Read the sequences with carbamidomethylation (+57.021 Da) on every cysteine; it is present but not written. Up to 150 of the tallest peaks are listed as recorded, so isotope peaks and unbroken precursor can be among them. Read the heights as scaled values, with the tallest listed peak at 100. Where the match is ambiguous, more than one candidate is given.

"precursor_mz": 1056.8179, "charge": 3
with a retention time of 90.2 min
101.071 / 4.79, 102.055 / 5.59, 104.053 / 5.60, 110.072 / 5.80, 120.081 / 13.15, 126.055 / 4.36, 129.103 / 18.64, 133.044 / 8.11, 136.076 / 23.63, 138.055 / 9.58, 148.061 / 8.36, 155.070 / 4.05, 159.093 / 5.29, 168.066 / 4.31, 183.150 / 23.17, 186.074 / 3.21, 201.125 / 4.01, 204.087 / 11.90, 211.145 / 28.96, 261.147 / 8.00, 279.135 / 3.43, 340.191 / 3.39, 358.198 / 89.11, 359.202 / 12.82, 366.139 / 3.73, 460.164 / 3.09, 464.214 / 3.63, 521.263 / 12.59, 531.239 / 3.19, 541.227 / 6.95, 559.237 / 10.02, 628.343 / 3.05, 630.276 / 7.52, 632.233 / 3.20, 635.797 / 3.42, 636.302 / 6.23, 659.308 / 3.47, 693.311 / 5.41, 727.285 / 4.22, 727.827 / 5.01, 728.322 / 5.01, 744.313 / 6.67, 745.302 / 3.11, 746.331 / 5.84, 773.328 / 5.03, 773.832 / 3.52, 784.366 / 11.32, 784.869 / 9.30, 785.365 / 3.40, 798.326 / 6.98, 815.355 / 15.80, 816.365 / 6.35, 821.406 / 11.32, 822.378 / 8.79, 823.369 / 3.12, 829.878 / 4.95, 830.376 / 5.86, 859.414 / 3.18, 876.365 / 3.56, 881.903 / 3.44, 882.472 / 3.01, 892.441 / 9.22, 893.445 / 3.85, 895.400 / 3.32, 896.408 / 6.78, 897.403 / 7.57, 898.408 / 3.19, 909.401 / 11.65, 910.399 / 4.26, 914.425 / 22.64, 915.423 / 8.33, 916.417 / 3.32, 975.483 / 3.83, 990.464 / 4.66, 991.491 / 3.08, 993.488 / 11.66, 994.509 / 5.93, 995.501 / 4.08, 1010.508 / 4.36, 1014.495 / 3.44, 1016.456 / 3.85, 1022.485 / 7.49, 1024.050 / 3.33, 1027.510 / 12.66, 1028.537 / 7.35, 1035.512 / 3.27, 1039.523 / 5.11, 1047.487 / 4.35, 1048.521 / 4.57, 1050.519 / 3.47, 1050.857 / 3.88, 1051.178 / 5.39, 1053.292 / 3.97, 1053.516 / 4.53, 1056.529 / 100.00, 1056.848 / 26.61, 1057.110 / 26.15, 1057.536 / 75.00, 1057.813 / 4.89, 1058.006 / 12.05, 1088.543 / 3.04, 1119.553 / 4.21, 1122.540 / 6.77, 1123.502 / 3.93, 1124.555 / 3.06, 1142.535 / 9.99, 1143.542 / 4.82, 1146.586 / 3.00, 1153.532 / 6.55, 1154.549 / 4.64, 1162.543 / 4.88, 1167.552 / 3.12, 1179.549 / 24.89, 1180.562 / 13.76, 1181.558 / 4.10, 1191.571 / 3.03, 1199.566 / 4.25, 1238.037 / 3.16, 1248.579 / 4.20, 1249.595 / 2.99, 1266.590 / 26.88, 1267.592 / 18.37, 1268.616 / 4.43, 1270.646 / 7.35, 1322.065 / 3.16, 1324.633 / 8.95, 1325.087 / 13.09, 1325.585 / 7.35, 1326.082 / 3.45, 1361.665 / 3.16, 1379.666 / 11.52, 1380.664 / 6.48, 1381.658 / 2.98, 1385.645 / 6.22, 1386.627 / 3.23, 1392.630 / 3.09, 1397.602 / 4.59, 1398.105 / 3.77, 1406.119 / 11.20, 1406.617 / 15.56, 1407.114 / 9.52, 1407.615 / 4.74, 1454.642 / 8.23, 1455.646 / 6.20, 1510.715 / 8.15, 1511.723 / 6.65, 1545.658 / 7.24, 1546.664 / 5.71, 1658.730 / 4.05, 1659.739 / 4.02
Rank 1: AEGSDVANAVLDGADCIMLSGETAKGDYPLE
Match confidence: very high
Could also be: n/a
Chemical formula: C132H210N34O52S2; Intensity explained: 50%; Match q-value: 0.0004; Protein: Pyruvate kinase PKM (PKM, P14618); Species: Homo sapiens; Residues the ladder does not order: A1-D5, A14-C16, G26-D27
Peak identities: y1+ 148.061; y2+ 261.147; y3+ 358.198; y4+ 521.263; y6+ 693.311; y7+ 821.406; y8+ 892.441; y9+ 993.488; y10+ 1122.540; y11+ 1179.549; y12+ 1266.590; y13+ 1379.666; y14+ 1510.715; b5+ 460.164; b6+ 559.237; b7+ 630.276; b8+ 744.313; b9+ 815.355; b10+ 914.425; b11+ 1027.510; b12+ 1142.535; b13+ 1199.566; b16+ 1545.658; b17+ 1658.730; b28++ 1406.119; b29++ 1454.642; y3-H2O+ 340.191; y9-H2O+ 975.483; y11-NH3+ 1162.543; y12-H2O+ 1248.579; y13-H2O+ 1361.665; b6-H2O+ 541.227; b8-NH3+ 727.285; b9-NH3+ 798.326; b10-H2O+ 896.408; b10-NH3+ 897.403; b28-NH3++ 1397.602; a6+ 531.239; int. PL-CO 183.150; int. LS 201.125; int. PL 211.145; int. KGDY 464.214; imm. E 102.055; imm. M 104.053; imm. C(cam) 133.044; imm. Y 136.076; y3+ M+1 359.202; b9+ M+1 816.365; y8+ M+1 893.445; b10-NH3+ M+1 898.408; b10+ M+1 915.423; b12+ M+1 1143.542; y11+ M+1 1180.562; y11+ M+2 1181.558; y12+ M+1 1267.592; y13+ M+1 1380.664; y13+ M+2 1381.658; b28-NH3++ M+1 1398.105; b28++ M+1 1406.617; b28++ M+2 1407.114; b28++ M+3 1407.615; y14+ M+1 1511.723; b16+ M+1 1546.664; b17+ M+1 1659.739

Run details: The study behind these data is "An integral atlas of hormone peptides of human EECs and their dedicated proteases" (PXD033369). The sample derives from Homo sapiens. The sample: genotype: wild type. The protease here was trypsin. MS used: Orbitrap Exploris 480.